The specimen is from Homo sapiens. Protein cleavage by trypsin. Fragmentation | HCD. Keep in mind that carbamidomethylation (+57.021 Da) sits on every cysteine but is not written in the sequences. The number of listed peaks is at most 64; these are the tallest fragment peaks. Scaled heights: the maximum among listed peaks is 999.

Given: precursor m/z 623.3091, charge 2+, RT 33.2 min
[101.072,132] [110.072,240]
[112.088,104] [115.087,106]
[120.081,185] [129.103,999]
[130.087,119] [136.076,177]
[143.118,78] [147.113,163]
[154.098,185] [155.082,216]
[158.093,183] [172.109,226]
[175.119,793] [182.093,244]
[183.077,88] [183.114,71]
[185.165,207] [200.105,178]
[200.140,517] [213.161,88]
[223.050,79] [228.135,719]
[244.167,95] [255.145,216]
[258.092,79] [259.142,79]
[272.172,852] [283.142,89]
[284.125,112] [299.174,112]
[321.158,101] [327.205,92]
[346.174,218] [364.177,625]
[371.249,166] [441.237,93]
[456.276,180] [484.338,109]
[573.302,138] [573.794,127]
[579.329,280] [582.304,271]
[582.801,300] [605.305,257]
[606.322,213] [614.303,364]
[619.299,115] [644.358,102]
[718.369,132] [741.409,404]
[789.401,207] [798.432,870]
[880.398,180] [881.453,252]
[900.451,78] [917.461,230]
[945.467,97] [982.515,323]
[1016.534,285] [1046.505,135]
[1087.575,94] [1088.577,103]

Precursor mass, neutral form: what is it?
By the relation M = (m/z − 1.00728) × 2, M is 1244.604 Da.

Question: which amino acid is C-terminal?
Arginine [R].

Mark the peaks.
101.072 a1, 112.088 imm(R-NH3), 158.093 y1-NH3, 172.109 a2, 175.119 y1, 182.093 b2-H2O, 183.077 b2-NH3, 200.105 b2, 255.145 y2-NH3, 272.172 y2, 283.142 b3-H2O, 284.125 b3-NH3, 614.303 p-H2O(2+), 644.358 y5, 741.409 y6, 798.432 y7, 945.467 y8, 982.515 y9-CH4SO, 1046.505 y9

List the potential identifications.
QATM(ox)GPCLVPR, 99%